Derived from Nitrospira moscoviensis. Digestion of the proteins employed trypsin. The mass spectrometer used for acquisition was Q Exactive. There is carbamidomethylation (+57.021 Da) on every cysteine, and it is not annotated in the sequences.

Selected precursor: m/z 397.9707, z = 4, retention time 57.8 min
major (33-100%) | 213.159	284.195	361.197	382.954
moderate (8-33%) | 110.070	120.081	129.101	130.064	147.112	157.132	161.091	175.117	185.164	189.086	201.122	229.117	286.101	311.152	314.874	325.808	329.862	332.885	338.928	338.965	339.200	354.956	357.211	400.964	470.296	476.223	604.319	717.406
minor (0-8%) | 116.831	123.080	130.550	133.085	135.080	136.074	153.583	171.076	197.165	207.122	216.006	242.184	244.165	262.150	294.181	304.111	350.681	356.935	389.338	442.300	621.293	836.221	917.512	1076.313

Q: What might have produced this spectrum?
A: KLDLVSTDIKDWR [0.99]

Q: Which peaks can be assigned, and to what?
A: 175.117 y1 | 361.197 y2 | 476.223 y3 | 604.319 y4 | 717.406 y5 | 242.184 b2 | 357.211 b3 | 470.296 b4 | 339.200 b3-H2O | 442.300 a4 | 286.101 int. STD-H2O | 304.111 int. STD

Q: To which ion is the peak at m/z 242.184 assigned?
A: The ion b2 accounts for m/z 242.184: the first 2 residues (KL), charge 1+.

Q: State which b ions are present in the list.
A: b2, b3 and b4.